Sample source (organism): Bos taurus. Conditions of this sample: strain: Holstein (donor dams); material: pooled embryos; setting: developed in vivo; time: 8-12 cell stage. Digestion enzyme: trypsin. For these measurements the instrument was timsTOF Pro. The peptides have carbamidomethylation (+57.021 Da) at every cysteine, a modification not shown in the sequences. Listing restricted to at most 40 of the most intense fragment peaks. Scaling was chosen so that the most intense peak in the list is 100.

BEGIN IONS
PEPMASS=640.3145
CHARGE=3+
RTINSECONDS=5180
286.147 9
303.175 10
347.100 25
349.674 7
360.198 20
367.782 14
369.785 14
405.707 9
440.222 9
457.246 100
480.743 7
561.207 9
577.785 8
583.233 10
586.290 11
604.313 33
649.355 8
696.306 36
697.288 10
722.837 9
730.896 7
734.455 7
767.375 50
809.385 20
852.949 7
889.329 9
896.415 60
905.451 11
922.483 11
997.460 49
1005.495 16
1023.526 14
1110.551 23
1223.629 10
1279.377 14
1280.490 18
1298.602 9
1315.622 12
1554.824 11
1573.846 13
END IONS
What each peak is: y2 = 303.18, y3 = 360.20, y4 = 457.25, y5 = 604.31, y6 = 767.38, y7 = 896.42, y8 = 997.46, y9 = 1110.55, y10 = 1223.63, b3 = 347.10, b6 = 696.31, b7 = 809.39, b8 = 922.48, b9 = 1023.53, b11 = 1315.62, y2-NH3 = 286.15, y4-NH3 = 440.22, y13-H2O = 1554.82, b9-H2O = 1005.50, b12-H2O²⁺ = 722.84
Shortlist:
  CGELVHLLTEYFPGQR, 99%
Mods: only the fixed ones; Precursor mass error: -9.9 ppm; Protein match: NLR family pyrin domain containing 8 (NLRP8, E1BL33); Location: 83-98